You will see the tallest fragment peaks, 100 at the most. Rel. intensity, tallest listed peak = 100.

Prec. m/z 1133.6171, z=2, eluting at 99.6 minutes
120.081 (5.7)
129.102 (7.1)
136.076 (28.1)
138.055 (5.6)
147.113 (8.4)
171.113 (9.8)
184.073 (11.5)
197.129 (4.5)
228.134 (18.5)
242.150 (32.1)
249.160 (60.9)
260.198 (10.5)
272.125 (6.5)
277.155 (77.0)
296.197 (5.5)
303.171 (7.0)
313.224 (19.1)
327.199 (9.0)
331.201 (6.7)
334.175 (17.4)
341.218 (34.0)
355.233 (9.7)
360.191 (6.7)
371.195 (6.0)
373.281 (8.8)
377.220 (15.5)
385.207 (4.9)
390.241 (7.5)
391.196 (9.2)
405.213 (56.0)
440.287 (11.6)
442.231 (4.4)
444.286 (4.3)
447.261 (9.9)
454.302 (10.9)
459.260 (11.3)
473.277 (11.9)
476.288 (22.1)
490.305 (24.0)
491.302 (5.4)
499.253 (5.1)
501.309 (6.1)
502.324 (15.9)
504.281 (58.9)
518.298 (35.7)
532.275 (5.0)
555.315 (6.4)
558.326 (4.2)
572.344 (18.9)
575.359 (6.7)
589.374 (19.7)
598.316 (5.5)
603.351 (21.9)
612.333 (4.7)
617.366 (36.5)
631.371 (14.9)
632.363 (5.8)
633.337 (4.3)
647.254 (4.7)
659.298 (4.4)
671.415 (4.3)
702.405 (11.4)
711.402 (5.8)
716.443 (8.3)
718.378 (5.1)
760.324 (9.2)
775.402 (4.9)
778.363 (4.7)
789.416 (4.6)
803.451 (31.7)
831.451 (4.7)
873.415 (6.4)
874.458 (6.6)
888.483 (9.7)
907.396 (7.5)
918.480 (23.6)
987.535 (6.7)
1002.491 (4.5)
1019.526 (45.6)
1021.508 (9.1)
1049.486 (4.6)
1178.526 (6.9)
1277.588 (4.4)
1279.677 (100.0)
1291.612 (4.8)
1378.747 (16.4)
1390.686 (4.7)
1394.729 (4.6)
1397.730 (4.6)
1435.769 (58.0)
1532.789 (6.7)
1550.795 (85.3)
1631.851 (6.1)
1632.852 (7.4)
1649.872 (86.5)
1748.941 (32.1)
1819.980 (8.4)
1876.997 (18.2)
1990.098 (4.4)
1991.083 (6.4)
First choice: IYLGAVVDGVFLTDTAEELLK 0.99
Explained intensity: 69%; From protein: Carboxylic ester hydrolase (ces3, A0A8P4KE00); Protein positions: 337-357; Protein's organism: Dicentrarchus labrax; Measured neutral mass: 2265.220 Da
Marked peaks:
120.081: immonium F
129.102: y1-H2O+
136.076: immonium Y
147.113: y1+
171.113: internal LG
228.134: internal GAV
242.150: internal LGA
249.160: a2+
260.198: y2+
272.125: internal VDG
277.155: b2+
334.175: internal YLG
341.218: internal LGAV
371.195: internal VVDG
373.281: y3+
385.207: internal AVVD
390.241: b3+
405.213: internal YLGA
447.261: b4+
490.305: a5+
502.324: y4+
518.298: b5+
589.374: a6+
617.366: b6+
631.371: y5+
702.405: y6+
803.451: y7+
888.483: b9+
918.480: y8+
1002.491: y9-NH3+
1019.526: y9+
1279.677: y11+
1378.747: y12+
1435.769: y13+
1532.789: y14-H2O+
1550.795: y14+
1631.851: y15-H2O+
1632.852: y15-NH3+
1649.872: y15+
1748.941: y16+
1819.980: y17+
1876.997: y18+

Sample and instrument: Derived from Dicentrarchus labrax. The digesting enzyme was trypsin. Measured on Orbitrap Exploris 480.